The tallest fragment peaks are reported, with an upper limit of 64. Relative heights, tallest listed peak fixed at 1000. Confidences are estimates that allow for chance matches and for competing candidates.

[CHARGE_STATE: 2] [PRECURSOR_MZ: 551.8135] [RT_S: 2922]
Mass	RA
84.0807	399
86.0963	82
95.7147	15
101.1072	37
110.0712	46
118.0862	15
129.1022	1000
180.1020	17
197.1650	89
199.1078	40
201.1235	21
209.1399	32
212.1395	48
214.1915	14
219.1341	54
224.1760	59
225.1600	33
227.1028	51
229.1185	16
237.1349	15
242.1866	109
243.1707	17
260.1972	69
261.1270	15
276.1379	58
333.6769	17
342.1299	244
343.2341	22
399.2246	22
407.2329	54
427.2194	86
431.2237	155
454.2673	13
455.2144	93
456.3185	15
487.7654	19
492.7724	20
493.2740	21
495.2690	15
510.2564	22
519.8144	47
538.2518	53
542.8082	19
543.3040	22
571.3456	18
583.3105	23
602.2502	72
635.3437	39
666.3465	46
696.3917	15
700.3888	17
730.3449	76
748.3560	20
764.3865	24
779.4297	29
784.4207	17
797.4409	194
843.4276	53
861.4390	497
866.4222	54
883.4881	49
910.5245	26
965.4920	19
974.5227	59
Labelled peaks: 84.0807 = K-NH3 immonium, 86.0963 = L/I immonium, 101.1072 = a1, 214.1915 = a2, 224.1760 = b2-H2O, 225.1600 = b2-NH3, 242.1866 = b2, 243.1707 = y2-NH3, 260.1972 = y2, 342.1299 = int(PED), 343.2341 = y3-CH4SO, 399.2246 = y7-CH4SO++, 407.2329 = y3, 431.2237 = y7++, 455.2144 = int(LPED), 456.3185 = y4-CH4SO, 487.7654 = y8++, 519.8144 = p-CH4SO++, 542.8082 = p-H2O++, 543.3040 = p-NH3++, 571.3456 = y5-CH4SO, 583.3105 = b5, 602.2502 = int(PEDIM[+15.9949]), 635.3437 = y5, 696.3917 = b6, 700.3888 = y6-CH4SO, 730.3449 = int(PEDIM[+15.9949]K), 764.3865 = y6, 779.4297 = b7-CH4SO, 797.4409 = y7-CH4SO, 843.4276 = b7, 861.4390 = y7, 910.5245 = y8-CH4SO, 974.5227 = y8
Candidates:
  KLPEDIM[+15.9949]KL 99%
Molecular formula: C49H87N11O15S
Monoisotopic mass: 1101.6104 Da
Bonds covered: 7 of 8
Protein: Interferon regulatory factor 1 (IRF1, P10914)
Organism: Homo sapiens
Neutral mass: 1101.612 Da

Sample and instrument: The biological source of the sample is Homo sapiens. Recorded for this sample: run type: fraction series; strain: SK-N-MC expressing HLA-A*02:01; material: cells; health: Ewing sarcoma; treatment: interferon gamma; dose: 100 IU/mL; time: 24 h; extract: HLA class I peptides (bb7.2 immunoprecipitation); fraction: 5. Peptides analyzed as is, no protease digest. Precursors were fragmented using HCD; instrument: Orbitrap Fusion.